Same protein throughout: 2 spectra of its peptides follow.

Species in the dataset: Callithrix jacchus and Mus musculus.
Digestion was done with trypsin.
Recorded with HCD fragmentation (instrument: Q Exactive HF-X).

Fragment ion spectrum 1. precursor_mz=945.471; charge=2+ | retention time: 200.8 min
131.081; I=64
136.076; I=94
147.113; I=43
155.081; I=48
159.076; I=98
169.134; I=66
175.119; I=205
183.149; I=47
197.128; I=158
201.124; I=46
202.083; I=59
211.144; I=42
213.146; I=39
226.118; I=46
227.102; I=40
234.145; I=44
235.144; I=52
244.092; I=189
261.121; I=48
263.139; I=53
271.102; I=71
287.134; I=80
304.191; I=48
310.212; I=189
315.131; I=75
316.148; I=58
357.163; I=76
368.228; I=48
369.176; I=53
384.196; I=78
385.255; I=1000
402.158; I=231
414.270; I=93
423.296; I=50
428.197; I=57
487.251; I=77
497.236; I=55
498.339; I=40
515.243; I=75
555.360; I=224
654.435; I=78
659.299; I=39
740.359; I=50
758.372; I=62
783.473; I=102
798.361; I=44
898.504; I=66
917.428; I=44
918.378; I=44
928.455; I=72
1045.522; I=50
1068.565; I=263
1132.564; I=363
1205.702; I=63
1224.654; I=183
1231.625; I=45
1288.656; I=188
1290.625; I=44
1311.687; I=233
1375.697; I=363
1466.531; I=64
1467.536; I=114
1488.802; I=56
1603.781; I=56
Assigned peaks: 175.119 y(1) +R, 385.255 y(3) +PL, 498.339 y(4) +I, 555.360 y(5) +G, 654.435 y(6) +V, 783.473 y(7) +E, 898.504 y(8) +D, 1045.522 y(9) +M[+15.9949], 1132.564 y(10) +S, 1231.625 y(11) +V, 1288.656 y(12) +G, 1375.697 y(13) +S, 1603.781 y(15) +DL, 159.076 b(2) +SA, 287.134 b(3) +Q, 402.158 b(4) +D, 515.243 b(5) +L, 659.299 b(7) +SG, 758.372 b(8) +V, 368.228 y(3)-17, 1068.565 y(10)-64, 1224.654 y(12)-64, 1311.687 y(13)-64, 497.236 b(5)-18, 740.359 b(8)-18, 131.081 a(2), 487.251 a(5), 183.149 internal IP-28, 201.124 internal LS, 211.144 internal IP, 244.092 internal QD, 315.131 internal AQD, 316.148 internal DLS
Matches: {"SAQDLSGVSM[+15.9949]DEVGIPLR": "99%"}

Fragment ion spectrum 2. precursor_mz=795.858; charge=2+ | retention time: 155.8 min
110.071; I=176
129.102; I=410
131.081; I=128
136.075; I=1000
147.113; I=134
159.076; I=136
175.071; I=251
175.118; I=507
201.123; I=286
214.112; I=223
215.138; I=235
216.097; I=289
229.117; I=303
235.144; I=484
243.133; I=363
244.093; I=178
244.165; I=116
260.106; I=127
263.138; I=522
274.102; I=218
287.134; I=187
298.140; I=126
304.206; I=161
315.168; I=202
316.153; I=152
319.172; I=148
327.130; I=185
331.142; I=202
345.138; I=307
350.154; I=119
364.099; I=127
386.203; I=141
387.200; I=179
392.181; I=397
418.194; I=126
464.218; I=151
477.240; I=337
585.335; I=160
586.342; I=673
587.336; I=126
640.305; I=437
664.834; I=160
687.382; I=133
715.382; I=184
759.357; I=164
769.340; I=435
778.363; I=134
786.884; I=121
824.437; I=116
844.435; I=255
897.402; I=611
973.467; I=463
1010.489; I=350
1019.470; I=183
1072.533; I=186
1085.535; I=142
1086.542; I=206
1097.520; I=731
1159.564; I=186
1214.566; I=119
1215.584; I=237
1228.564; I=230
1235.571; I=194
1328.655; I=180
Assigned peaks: 175.118 y(1) +R, 319.172 y(3) +SG, 477.240 y(5) +GT, 640.305 y(6) +Y, 769.340 y(7) +E, 897.402 y(8) +Q, 1010.489 y(9) +L, 1097.520 y(10) +S, 1228.564 y(11) +M, 175.071 b(2) +SS, 244.093 b(3)-18, 345.138 b(4)-18, 136.075 immonium Y
Matches: {"SSSTMSLQEYGTSGR": "99%"}

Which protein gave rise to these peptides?
Sorbin and SH3 domain containing 1 (SORBS1, F7IA03, Callithrix jacchus).